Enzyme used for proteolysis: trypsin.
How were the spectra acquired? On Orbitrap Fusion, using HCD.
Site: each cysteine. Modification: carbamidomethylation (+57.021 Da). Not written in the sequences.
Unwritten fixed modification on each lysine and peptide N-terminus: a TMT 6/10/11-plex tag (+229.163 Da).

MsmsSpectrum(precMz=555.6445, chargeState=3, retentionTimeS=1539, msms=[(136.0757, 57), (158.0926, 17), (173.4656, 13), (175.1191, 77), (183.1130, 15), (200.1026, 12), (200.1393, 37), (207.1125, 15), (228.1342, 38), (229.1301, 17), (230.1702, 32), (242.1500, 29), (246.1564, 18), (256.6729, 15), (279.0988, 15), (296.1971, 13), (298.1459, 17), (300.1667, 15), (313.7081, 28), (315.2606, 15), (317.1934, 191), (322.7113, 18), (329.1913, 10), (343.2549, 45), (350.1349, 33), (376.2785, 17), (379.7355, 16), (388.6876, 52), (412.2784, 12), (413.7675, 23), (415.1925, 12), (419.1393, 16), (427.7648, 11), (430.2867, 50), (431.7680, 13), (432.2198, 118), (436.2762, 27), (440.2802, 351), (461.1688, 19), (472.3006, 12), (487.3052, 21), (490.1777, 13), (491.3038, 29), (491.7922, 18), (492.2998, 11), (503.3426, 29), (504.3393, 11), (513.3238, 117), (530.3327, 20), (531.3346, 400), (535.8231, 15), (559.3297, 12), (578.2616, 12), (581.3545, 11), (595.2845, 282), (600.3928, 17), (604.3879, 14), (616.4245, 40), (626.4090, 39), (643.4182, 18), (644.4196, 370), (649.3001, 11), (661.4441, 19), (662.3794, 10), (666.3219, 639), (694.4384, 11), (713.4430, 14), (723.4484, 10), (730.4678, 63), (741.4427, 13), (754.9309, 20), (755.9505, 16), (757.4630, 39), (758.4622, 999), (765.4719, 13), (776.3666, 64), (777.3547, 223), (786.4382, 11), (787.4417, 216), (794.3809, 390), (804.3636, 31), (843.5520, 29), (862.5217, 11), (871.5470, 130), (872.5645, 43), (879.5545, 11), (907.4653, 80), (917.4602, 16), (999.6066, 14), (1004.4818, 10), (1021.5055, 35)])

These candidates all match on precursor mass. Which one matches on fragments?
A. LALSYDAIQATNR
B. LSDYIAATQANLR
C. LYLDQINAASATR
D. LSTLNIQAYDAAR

D, sequence LSTLNIQAYDAAR. b and y ion matches: 2 for A, 3 for B, 2 for C and 17 for D.

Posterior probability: 0.99
Assignments: {"imm. Y": 136.08, "y1-NH3": 158.09, "y1": 175.12, "int. QA": 200.10, "int. LN-CO": 200.14, "int. LN": 228.13, "y2-NH3": 229.13, "whole tag": 230.17, "int. IQ": 242.15, "y2": 246.16, "int. YD": 279.10, "y5²⁺": 298.15, "y3-NH3": 300.17, "a1": 315.26, "y3": 317.19, "b1": 343.25, "int. AYD": 350.13, "y7-H2O²⁺": 388.69, "b2-H2O": 412.28, "y4-NH3": 415.19, "b2": 430.29, "y4": 432.22, "a3": 503.34, "b3-H2O": 513.32, "b3": 531.33, "y5-NH3": 578.26, "y5": 595.28, "a4": 616.42, "b4-H2O": 626.41, "b4": 644.42, "y6-NH3": 649.30, "y6": 666.32, "a5": 730.47, "b5-NH3": 741.44, "b5": 758.46, "y7-H2O": 776.37, "y7-NH3": 777.35, "y7": 794.38, "a6": 843.55, "b6": 871.55, "y8": 907.47, "b7": 999.61, "y9-NH3": 1004.48, "y9": 1021.51}